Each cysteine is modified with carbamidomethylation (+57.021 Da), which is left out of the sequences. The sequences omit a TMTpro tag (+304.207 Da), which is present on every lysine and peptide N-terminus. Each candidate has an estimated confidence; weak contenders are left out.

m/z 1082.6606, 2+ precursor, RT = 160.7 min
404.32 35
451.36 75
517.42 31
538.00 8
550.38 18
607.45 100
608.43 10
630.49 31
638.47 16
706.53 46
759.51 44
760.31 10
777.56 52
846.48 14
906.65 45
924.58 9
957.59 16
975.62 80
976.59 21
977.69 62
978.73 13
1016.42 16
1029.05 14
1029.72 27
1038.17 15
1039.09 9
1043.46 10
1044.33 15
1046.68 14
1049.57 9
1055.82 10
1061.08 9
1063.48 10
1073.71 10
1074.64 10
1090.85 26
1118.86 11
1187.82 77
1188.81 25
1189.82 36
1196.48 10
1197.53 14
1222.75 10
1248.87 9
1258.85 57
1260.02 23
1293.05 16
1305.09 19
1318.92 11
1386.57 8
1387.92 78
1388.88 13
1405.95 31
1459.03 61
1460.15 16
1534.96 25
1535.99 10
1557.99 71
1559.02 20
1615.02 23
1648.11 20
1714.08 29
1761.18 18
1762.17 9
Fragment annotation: 607.45 = y3, 975.62 = b6, 1387.92 = b10, 1187.82 = b8, 451.36 = y1, 1557.99 = b12, 977.69 = y7, 1459.03 = b11, 1258.85 = b9, 777.56 = y5, 706.53 = y4, 906.65 = y6, 759.51 = b4, 1189.82 = y9, 404.32 = b1, 517.42 = b2, 1405.95 = y11, 630.49 = b3, 1714.08 = b14, 1090.85 = y8, 1188.81 = b8 M+1, 1534.96 = y12, 1260.02 = b9 M+1, 1615.02 = b13, 976.59 = b6 M+1, 1648.11 = y13, 1559.02 = b12 M+1, 550.38 = y2, 1761.18 = y14, 957.59 = b6-H2O, 1460.15 = b11 M+1, 1046.68 = a7, 846.48 = b5, 978.73 = y7 M+1, 1318.92 = y10, 760.31 = b4 M+1, 608.43 = y3 M+1, 1074.64 = b7, 1535.99 = y12 M+1, 1762.17 = y14 M+1
Proposed peptide: VILESEVIAEAVGVK [almost certain, 99%]
Modified residues: only the fixed ones | Elemental formula: C86[13C]14H172N18[15N]4O29 | Cleavages seen: 14 of 14 | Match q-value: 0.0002 | Protein match: NF-kappa-B-repressing factor (NKRF, O15226) | Location: 482-496 | Stretches of unproven order: none

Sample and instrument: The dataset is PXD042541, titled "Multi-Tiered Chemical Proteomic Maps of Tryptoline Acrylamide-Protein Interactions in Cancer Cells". The specimen is from Homo sapiens. Sample conditions: strain: Ramos; material: cells. The protease used was trypsin. Fragmentation method: CID. MS2 resolution: low (0.5 m/z tolerance).